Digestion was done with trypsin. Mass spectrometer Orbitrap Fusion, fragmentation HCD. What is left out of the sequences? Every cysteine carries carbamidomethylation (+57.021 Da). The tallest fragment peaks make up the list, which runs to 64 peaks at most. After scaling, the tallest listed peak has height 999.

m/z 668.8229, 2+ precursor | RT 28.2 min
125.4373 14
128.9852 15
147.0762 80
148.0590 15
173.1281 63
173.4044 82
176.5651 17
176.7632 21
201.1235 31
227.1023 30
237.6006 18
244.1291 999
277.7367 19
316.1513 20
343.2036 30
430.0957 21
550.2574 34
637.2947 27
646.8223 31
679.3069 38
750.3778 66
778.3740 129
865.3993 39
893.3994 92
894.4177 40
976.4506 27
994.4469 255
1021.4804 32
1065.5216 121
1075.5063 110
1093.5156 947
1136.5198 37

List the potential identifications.
TVDPSHLDEVPQ (confident)

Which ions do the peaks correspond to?
147.0762 [y1], 173.1281 [a2], 201.1235 [b2], 227.1023 [y2-NH3], 244.1291 [y2], 316.1513 [b3], 637.2947 [b6], 679.3069 [int(PSHLDE)], 750.3778 [b7], 865.3993 [b8], 994.4469 [b9], 1065.5216 [a10], 1075.5063 [b10-H2O], 1093.5156 [b10], 1136.5198 [y10]

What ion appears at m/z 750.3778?
That peak, m/z 750.3778, is b7: the first 7 residues (TVDPSHL), charge 1+.

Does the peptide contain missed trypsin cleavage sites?
There are none.

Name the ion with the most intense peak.
m/z 244.1291 is due to y2, that is, the last 2 residues (PQ), charge 1+.

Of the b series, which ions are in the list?
b2, b3, b6, b7, b8, b9 and b10.